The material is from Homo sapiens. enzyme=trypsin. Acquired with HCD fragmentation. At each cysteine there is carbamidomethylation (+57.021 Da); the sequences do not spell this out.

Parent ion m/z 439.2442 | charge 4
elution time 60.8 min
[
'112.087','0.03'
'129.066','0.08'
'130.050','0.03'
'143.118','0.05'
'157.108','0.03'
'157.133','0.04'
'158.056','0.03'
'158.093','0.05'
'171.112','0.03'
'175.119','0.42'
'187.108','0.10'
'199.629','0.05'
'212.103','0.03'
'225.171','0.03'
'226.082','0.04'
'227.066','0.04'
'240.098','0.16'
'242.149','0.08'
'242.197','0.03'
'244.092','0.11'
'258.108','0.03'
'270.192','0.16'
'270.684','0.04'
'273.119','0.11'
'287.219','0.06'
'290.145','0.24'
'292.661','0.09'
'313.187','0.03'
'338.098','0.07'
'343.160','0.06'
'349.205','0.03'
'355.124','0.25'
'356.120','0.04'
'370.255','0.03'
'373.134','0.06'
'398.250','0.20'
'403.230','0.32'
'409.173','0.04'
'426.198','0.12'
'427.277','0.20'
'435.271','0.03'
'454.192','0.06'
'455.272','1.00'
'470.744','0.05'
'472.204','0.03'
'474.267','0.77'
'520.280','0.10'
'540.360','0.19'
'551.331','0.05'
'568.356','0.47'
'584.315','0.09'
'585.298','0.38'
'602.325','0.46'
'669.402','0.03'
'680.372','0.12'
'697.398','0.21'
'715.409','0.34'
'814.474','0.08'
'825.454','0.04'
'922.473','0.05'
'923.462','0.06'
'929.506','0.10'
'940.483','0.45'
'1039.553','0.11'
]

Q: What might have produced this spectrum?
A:
  RLQGLEQDVLQAIDR [confident]

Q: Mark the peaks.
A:
- 112.087: imm. R-NH3
- 143.118: internal GL-CO
- 157.108: y1-H2O
- 158.093: y1-NH3
- 171.112: internal GL
- 175.119: y1
- 199.629: b3^2+
- 240.098: internal EQ-H2O
- 242.149: internal LQ
- 242.197: a2
- 244.092: internal QD
- 258.108: internal EQ
- 270.192: b2
- 273.119: y2-NH3
- 290.145: y2
- 292.661: y5-H2O^2+
- 313.187: internal LQA
- 343.160: internal QDV
- 349.205: b6^2+
- 355.124: internal EQD-H2O
- 370.255: a3
- 373.134: internal EQD
- 398.250: b3
- 403.230: y3
- 427.277: a4
- 455.272: b4
- 470.744: b8^2+
- 472.204: internal EQDV
- 474.267: y4
- 520.280: b9^2+
- 540.360: a5
- 551.331: b5-NH3
- 568.356: b5
- 584.315: y5-H2O
- 585.298: y5-NH3
- 602.325: y5
- 669.402: a6
- 680.372: b6-NH3
- 697.398: b6
- 715.409: y6
- 814.474: y7
- 825.454: b7
- 922.473: b8-H2O
- 923.462: b8-NH3
- 929.506: y8
- 940.483: b8
- 1039.553: b9

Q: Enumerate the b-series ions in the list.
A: b2, b3, b4, b5, b6, b7, b8 and b9.

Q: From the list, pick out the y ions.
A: y1, y2, y3, y4, y5, y6, y7 and y8.